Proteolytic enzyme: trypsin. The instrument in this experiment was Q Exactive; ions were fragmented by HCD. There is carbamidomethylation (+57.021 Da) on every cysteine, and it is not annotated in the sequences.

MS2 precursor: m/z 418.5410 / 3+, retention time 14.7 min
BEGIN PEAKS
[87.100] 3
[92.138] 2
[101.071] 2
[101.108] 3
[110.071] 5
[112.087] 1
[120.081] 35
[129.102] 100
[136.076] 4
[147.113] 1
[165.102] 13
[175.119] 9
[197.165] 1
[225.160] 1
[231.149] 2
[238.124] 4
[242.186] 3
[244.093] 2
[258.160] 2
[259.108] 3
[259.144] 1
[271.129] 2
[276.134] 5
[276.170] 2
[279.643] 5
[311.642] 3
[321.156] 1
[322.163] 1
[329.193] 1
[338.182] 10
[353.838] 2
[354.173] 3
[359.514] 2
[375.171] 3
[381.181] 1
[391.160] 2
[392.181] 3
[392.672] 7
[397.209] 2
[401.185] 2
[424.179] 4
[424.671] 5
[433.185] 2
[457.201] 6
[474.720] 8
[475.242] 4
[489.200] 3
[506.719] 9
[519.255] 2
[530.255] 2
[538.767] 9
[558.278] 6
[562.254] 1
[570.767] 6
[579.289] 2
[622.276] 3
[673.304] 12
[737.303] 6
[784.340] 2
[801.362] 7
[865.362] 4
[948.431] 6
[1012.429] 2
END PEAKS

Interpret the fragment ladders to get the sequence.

The precursor ion (m/z 418.5410, charge 3+) has a neutral mass of 1252.601 Da.

The y ladder begins at 19.018 (water plus a proton) and is read from the C-terminus:
y1 175.119: +156.101 = R
y2 338.182: +163.063 = Y
y3 475.242: +137.060 = H
y4 622.276: +147.034 = M(+15.99)
y5 737.303: +115.027 = D
y6 865.362: +128.059 = Q
y7 1012.429: +147.067 = F
Spacing between the final y ion and MH+: 241.18 = a gap (could be K + L/I, in either order)

That gives [gap 241.18]FQDM[+15.9949]HYR; these steps do not settle the rest.

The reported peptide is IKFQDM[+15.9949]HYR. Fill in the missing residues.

241.18 = IK (calculated 241.179)
Calculated mass 1252.602 Da; observed 1252.601 Da.

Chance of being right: 0.99
Fragment assignments: 120.081: imm. F, 673.304: y5-CH4SO, 338.182: y2, 506.719: y7^2, 175.119: y1, 538.767: y8-CH4SO^2, 474.720: y7-CH4SO^2, 801.362: y6-CH4SO, 737.303: y5, 558.278: y4-CH4SO, 570.767: y8^2, 948.431: y7-CH4SO, 424.671: y6-NH3^2, 110.071: imm. H, 279.643: y4-CH4SO^2, 238.124: y3^2, 424.179: y6-H2O^2, 475.242: y3, 136.076: imm. Y, 865.362: y6, 311.642: y4^2, 622.276: y4, 101.108: imm. K, 242.186: b2, 433.185: y6^2, 1012.429: y7, 401.185: y6-CH4SO^2, 391.160: int FQD, 519.255: int KFQD, 101.071: imm. Q, 397.209: prec-CH4SO^3, 562.254: y8-NH3^2, 112.087: imm. R-NH3, 225.160: b2-NH3, 321.156: y2-NH3